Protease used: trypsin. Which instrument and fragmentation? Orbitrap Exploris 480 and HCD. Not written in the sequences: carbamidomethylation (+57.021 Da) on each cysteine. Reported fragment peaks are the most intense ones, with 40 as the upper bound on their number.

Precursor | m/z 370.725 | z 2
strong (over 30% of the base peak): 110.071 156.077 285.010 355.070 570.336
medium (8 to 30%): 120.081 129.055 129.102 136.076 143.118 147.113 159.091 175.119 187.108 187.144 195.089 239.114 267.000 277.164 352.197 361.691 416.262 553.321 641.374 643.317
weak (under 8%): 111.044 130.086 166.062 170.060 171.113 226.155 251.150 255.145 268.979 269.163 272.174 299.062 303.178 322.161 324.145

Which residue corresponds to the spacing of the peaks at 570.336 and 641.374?
Spacing 71.038 -> alanine (A), residue mass 71.037.

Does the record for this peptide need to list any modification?
No, none.

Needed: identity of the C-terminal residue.
Arginine [R].

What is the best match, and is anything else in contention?
- VAGQLPR (prob. 90%)

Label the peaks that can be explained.
143.118	a2
171.113	b2
175.119	y1
255.145	y2-NH3
272.174	y2
570.336	y5
641.374	y6

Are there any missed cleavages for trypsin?
Zero.

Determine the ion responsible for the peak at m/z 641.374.
Peak at m/z 641.374, assigned y6: the last 6 residues (AGQLPR), charge 1+.

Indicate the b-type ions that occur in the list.
b2.